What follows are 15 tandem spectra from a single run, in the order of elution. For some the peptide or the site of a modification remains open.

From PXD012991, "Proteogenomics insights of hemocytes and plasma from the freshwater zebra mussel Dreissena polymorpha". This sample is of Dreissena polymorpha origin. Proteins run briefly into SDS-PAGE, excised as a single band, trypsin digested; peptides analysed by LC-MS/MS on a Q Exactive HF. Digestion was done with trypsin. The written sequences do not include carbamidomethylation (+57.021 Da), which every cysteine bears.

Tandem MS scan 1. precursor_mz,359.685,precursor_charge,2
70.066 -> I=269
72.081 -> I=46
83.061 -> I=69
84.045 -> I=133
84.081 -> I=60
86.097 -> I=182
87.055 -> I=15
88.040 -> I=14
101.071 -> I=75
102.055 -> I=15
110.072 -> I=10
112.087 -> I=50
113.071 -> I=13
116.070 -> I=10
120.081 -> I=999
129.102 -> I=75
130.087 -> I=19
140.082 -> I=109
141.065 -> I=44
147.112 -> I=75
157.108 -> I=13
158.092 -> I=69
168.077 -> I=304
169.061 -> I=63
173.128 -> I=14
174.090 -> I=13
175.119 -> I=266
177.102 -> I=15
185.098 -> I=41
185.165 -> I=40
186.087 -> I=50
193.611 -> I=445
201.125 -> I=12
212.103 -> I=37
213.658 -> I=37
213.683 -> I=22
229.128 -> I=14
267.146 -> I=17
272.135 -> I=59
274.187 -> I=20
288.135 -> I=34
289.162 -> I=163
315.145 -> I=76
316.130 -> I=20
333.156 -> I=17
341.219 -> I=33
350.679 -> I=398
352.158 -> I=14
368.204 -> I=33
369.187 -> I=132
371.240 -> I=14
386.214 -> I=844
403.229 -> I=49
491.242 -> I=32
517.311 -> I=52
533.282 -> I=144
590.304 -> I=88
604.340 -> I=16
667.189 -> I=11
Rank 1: no peptide assigned

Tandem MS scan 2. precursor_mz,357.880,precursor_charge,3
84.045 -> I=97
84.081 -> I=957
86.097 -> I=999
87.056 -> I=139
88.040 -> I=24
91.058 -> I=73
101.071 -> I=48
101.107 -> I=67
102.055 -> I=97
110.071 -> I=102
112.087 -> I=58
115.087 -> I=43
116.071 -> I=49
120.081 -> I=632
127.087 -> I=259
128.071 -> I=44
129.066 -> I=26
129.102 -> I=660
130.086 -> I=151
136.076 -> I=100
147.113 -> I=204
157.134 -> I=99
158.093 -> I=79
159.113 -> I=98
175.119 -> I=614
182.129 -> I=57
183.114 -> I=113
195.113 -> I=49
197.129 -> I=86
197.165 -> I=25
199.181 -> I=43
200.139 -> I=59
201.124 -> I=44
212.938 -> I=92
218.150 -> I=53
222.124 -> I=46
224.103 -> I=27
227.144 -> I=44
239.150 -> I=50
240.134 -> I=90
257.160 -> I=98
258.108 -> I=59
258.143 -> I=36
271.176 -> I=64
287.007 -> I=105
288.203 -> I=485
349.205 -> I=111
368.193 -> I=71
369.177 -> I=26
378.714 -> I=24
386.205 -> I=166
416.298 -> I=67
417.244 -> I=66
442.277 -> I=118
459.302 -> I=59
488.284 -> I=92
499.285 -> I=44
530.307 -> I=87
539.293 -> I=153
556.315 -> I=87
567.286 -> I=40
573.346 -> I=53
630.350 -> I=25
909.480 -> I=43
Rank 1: no confident match

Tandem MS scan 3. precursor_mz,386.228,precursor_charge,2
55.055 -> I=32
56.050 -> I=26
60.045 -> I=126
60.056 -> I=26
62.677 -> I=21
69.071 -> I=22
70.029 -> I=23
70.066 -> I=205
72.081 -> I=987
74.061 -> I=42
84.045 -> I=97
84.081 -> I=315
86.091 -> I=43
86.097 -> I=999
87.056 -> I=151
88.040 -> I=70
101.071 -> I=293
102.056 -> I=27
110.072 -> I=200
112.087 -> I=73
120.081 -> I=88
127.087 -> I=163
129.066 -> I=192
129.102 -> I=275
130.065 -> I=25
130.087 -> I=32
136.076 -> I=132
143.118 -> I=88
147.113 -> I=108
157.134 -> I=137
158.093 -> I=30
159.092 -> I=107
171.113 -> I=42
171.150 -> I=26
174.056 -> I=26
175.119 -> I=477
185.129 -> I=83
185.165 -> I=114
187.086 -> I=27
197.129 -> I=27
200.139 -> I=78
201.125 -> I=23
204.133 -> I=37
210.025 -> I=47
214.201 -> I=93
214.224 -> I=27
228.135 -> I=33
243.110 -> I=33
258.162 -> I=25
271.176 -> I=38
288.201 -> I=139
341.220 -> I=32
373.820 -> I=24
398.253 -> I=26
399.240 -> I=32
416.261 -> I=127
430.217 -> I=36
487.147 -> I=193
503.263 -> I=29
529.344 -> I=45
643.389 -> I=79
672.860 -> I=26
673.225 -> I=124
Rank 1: GANLQIR (moderate, 80%)
Peak labels: Imm-L/I (86.097), y1 (175.119), a2 (101.071), b2 (129.066), Imm-N (87.056), y2 (288.201), y3 (416.261), Imm-Q-NH3 (84.045), y5 (643.389), Imm-R-NH3 (112.087), y4 (529.344), y2-NH3 (271.176), b3 (243.110), y1-NH3 (158.093), y3-H2O (398.253)

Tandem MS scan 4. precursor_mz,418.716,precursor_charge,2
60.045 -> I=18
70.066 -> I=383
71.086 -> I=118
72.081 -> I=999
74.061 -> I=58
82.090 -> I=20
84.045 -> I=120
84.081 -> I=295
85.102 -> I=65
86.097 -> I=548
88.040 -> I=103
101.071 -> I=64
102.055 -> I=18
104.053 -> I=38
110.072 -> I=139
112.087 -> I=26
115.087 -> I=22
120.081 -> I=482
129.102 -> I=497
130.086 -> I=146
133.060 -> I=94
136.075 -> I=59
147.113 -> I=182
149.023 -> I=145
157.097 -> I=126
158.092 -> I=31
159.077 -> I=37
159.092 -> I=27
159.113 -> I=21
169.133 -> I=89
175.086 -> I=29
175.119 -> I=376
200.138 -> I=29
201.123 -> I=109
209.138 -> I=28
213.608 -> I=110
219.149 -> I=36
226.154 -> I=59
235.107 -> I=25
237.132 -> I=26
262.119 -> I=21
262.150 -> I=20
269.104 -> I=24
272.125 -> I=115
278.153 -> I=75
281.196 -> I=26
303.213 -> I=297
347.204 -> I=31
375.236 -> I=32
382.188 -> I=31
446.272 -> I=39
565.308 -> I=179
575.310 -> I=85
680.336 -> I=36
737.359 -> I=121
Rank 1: VGDFATAR (moderate, 70%)
Peak labels: Imm-V (72.081), a2 (129.102), Imm-F (120.081), y1 (175.119), y5 (565.308), b2 (157.097), y7 (737.359), b3 (272.125), Imm-D (88.040), Imm-T (74.061), y6 (680.336), y1-NH3 (158.092), y3 (347.204), Imm-R-NH3 (112.087)

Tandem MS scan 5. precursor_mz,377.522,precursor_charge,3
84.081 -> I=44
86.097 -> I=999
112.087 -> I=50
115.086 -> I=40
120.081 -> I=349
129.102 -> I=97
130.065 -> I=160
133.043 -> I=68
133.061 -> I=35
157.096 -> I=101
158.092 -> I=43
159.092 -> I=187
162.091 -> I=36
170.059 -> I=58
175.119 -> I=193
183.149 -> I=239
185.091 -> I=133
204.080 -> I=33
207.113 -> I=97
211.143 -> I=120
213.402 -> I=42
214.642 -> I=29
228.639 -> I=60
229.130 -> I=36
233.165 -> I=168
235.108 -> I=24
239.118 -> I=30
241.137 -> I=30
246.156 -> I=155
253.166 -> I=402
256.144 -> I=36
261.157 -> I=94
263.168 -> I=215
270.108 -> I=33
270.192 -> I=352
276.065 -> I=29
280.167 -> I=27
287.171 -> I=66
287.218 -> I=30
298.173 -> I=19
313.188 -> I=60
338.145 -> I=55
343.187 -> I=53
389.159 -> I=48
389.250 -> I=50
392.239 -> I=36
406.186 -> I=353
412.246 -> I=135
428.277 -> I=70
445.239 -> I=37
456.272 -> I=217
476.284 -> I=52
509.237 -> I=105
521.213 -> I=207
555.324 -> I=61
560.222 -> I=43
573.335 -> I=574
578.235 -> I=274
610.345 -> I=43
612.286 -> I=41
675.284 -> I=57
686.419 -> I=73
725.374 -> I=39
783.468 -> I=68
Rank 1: not identified
Seems to contain ions of: IFSPLPSKGGK, 3+, precursor 377.56. Ions: y3 (261.157), y4 (389.250), y5 (476.284), y6 (573.335), y7 (686.419), y8 (783.468)

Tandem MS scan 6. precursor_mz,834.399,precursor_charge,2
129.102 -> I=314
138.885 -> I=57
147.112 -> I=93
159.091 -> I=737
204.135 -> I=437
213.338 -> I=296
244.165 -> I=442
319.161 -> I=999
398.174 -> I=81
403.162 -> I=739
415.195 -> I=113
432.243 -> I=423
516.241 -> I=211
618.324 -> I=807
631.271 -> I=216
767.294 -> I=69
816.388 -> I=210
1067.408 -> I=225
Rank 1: not identified

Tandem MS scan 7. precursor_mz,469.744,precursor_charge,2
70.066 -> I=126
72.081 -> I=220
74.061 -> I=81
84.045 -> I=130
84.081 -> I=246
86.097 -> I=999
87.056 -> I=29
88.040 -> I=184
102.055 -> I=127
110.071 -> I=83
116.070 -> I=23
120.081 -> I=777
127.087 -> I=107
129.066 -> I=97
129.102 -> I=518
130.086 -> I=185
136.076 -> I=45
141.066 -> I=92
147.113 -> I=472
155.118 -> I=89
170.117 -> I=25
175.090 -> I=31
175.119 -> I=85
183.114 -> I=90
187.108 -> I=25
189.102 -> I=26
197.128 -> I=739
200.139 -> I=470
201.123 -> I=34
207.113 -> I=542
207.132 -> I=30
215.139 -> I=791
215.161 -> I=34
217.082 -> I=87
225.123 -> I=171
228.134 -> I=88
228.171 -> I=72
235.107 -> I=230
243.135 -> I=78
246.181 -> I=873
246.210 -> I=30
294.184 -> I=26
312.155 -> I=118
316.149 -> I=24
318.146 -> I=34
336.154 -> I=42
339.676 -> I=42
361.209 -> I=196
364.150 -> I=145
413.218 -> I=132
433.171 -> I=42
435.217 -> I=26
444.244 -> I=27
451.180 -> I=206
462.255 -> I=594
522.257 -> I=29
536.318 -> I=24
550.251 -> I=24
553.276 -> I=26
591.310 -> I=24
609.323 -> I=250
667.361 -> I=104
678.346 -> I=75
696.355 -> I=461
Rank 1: ELSFTDVK (very strong, 98%)
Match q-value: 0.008 | Order not fixed by the main ion series: E1-L2
Peak labels: Imm-L/I (86.097), y2 (246.181), a2 (215.139), Imm-F (120.081), y4 (462.255), internal SF-CO (207.113), y1-H2O (129.102), y1 (147.113), y6 (696.355), y5 (609.323), Imm-K-NH3 (84.081), internal SF (235.107), Imm-V (72.081), internal SFTD (451.180), y3 (361.209), y1-NH3 (130.086), Imm-D (88.040), b2-H2O (225.123), internal FTD (364.150), Imm-E-H2O (84.045), a1 (102.055), b3-H2O (312.155), internal LS-H2O (183.114), internal TD (217.082), Imm-T (74.061), b2 (243.135), y6-H2O (678.346), y2-H2O (228.171), y6-H2O++ (339.676), internal SFT (336.154), internal LS (201.123), internal SFT-H2O (318.146), y4-H2O (444.244), internal TDV (316.149), y5-H2O (591.310)

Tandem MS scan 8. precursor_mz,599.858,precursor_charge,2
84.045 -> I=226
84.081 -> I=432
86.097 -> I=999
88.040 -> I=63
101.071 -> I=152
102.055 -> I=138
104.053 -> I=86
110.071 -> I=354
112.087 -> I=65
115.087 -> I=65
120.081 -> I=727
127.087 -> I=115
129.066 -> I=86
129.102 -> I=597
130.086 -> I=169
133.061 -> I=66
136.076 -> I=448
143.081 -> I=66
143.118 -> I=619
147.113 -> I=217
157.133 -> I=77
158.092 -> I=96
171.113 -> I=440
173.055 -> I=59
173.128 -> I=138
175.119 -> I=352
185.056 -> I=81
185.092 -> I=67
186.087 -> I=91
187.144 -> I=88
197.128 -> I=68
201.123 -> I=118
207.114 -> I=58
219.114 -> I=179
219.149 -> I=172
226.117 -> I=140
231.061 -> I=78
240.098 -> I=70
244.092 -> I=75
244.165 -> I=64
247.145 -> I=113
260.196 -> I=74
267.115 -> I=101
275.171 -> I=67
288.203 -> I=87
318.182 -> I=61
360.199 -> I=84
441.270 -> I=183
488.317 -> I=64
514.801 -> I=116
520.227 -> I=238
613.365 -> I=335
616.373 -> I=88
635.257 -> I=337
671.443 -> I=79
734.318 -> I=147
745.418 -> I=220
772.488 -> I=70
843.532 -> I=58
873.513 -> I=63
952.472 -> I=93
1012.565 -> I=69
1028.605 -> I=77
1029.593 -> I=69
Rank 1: not identified

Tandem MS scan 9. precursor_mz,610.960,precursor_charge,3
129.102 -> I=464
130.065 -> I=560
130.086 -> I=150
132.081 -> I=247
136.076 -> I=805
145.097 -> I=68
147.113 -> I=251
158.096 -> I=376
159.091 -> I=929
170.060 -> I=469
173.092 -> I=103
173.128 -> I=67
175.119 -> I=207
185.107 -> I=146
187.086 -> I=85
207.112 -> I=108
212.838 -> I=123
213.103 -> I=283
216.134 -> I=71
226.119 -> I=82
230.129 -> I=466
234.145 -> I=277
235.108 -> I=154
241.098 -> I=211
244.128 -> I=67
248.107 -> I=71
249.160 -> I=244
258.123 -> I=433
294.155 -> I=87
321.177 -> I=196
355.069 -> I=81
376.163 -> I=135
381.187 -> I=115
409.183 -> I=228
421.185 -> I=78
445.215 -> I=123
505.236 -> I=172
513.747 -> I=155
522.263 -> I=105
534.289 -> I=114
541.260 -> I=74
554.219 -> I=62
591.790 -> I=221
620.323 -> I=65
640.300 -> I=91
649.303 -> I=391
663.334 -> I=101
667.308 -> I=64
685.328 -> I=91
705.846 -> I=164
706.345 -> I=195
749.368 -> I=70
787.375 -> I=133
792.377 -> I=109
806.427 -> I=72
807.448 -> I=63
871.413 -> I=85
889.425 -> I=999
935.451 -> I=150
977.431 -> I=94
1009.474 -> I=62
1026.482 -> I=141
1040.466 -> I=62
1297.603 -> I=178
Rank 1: VAYSIDCISFANVTDR (very weak, 30%); HDPAHSFQRFDTASSK (very weak, 25%)
Different peptides fit this precursor.
Peak labels, taking the likeliest candidate: Imm-Y (136.076), y11++ (649.303), y1-NH3 (158.096), y10++ (591.790), y1 (175.119), y12++ 13C (706.345), y11 (1297.603), y12++ (705.846), b5 (534.289), y11-H2O++ (640.300), y13++ (749.368), b9 (1009.474)

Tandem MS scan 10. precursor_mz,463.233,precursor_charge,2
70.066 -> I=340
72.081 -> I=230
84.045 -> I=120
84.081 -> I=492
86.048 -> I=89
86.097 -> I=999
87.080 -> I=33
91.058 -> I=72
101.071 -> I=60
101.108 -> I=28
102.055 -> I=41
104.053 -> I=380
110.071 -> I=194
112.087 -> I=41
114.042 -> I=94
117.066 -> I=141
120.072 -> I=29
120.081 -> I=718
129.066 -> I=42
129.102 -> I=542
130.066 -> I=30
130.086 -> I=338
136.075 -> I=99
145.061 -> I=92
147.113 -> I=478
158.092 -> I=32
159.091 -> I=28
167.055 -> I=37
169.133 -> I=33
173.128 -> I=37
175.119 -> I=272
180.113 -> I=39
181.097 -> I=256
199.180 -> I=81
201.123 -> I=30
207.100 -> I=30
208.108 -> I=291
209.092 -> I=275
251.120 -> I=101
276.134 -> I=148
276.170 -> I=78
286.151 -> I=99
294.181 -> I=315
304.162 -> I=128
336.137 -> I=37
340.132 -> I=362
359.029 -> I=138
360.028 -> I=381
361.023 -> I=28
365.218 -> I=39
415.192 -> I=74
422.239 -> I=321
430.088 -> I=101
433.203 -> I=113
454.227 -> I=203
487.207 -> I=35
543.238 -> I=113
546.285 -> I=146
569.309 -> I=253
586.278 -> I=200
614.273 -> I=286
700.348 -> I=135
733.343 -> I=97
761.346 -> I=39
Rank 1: QPMFGAFK (very strong, 99%)
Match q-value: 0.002 | Organism: Dreissena polymorpha | Order not fixed by the main ion series: Q1-P2
Peak labels: Imm-F (120.081), y1-H2O (129.102), Imm-K-NH3 (84.081), y1 (147.113), Imm-M (104.053), b3-NH3 (340.132), Imm-P (70.066), y1-NH3 (130.086), y4 (422.239), y2 (294.181), b2-H2O (208.108), b6-H2O (614.273), b2-NH3 (209.092), y5 (569.309), parent-H2O++ (454.227), internal FGA (276.134), y6 (700.348), Imm-Q-NH3 (84.045), b5-H2O (543.238), y2-H2O (276.170), a1 (101.071), internal GA (129.066), y3 (365.218), b7-H2O (761.346), internal MFG (336.137), Imm-K (101.108)

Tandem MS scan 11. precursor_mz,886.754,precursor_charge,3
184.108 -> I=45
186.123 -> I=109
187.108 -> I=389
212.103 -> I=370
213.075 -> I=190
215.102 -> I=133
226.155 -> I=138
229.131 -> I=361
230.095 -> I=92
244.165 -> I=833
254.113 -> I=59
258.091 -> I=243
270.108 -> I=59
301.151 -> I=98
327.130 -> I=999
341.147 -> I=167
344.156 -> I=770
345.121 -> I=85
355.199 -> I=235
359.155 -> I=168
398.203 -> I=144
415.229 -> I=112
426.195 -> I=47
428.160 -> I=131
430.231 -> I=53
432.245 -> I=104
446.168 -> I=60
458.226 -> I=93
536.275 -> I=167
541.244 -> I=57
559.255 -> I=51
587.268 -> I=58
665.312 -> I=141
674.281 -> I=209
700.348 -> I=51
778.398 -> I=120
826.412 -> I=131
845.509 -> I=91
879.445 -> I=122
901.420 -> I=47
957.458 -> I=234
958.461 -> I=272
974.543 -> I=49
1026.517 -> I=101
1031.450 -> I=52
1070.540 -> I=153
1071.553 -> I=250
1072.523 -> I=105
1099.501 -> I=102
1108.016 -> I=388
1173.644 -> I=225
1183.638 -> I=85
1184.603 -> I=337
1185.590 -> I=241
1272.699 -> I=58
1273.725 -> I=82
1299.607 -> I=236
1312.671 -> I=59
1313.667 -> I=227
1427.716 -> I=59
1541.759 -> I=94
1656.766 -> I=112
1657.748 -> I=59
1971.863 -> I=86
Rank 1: no confident match

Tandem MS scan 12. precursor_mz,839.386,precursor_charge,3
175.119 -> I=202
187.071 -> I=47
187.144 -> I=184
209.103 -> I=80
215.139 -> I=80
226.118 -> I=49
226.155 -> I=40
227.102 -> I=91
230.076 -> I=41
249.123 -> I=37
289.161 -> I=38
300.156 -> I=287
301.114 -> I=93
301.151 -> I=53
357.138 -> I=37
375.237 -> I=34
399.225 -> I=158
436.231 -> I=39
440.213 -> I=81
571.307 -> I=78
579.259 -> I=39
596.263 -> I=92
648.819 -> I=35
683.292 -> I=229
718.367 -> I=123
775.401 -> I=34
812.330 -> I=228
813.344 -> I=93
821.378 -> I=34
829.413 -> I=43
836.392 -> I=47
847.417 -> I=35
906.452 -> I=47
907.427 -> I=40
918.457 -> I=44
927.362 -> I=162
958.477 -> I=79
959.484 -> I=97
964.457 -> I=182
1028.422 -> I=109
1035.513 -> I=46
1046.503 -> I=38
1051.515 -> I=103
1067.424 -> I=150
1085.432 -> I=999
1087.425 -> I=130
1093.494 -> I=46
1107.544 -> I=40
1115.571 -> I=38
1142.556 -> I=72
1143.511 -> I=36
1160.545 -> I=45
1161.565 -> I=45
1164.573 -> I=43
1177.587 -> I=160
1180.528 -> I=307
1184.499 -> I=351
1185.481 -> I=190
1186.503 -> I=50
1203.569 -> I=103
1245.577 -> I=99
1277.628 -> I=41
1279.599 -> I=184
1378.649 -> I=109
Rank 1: unassigned

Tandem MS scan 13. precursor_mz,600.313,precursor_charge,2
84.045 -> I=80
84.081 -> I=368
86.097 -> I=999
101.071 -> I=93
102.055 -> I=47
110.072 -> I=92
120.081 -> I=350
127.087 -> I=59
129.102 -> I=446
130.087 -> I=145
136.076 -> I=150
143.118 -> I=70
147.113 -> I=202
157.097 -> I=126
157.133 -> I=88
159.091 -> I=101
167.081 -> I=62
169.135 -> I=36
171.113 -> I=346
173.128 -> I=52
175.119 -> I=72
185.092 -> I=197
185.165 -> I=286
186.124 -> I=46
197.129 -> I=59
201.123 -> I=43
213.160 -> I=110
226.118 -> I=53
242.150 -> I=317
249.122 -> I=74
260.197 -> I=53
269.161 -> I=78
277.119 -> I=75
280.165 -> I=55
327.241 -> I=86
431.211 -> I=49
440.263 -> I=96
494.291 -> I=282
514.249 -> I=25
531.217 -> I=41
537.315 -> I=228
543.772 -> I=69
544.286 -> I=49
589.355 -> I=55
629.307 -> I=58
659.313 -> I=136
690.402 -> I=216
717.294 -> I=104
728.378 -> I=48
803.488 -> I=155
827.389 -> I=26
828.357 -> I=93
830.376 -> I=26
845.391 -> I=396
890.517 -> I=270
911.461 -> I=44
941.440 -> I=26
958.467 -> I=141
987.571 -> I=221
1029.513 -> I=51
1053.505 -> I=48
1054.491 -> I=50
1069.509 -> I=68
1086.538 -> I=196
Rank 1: not identified
Seems to contain ions of: VLPSITTEVLK, 2+, precursor 600.37. Ions: y1 (147.113), b2 (213.160), y2 (260.197), y5 (589.355), y6 (690.402), y7 (803.488), y8 (890.517), y9 (987.571)

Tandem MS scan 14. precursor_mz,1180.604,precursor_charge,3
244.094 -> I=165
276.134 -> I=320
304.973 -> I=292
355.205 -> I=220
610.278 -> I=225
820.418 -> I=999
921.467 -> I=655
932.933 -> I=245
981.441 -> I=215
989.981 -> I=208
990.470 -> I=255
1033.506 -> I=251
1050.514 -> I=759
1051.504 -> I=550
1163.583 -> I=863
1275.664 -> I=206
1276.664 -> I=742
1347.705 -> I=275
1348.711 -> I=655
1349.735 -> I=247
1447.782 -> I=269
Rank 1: none found

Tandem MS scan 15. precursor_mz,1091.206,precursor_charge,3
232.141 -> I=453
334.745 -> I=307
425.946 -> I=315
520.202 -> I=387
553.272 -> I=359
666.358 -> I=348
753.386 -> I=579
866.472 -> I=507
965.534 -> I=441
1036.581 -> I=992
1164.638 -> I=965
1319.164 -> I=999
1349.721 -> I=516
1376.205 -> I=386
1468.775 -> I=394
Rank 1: MTQIM(+15.99)FETFNSPAM(+15.99)YVAIQAVLSLYASGR (weak, 40%); M(+15.99)TQIM(+15.99)FETFNSPAMYVAIQAVLSLYASGR (very weak, 25%); M(+15.99)TQIMFETFNSPAM(+15.99)YVAIQAVLSLYASGR (very weak, 20%)
The fragments leave the site open.
Organism: Dreissena polymorpha
Peak labels, taking the likeliest candidate: y10 (1036.581), y11 (1164.638), y7 (753.386), y8 (866.472), y2 (232.141), y9 (965.534), y5 (553.272), y6 (666.358)